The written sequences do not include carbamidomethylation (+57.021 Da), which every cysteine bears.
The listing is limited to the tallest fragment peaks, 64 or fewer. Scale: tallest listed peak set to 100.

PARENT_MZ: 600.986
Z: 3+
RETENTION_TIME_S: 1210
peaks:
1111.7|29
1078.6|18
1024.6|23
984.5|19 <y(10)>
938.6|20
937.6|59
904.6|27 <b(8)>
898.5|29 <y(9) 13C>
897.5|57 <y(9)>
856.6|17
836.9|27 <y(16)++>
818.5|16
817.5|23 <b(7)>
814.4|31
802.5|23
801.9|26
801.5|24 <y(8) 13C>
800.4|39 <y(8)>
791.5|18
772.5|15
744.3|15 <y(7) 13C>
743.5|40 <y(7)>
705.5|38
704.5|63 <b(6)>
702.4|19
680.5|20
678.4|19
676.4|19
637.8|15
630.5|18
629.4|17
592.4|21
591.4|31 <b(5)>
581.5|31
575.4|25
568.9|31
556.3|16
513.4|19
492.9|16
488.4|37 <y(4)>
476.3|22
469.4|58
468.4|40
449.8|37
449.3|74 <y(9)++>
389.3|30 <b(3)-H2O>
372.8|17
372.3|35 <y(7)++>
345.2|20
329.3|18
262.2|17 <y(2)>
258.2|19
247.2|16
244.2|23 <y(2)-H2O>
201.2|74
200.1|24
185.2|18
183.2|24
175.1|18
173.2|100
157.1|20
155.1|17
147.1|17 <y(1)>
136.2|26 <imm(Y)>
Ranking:
- KYDAIIISPGPGTPEDK (confident)
Intensity explained: 36%
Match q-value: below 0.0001
Species: Nitrosopumilus maritimus
Observed mass: 1799.936 Da

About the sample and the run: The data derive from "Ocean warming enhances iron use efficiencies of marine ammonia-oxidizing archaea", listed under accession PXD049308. Material from Nitrosopumilus maritimus SCM1 was analysed. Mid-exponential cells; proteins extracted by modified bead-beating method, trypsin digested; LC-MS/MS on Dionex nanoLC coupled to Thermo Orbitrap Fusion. Sample conditions: strain: SCM1; material: whole cells; medium: trace metal clean medium with 1 mM ammonia. Digestion was done with trypsin. Source instrument: Orbitrap Fusion. Fragment m/z values are accurate only to about 0.5.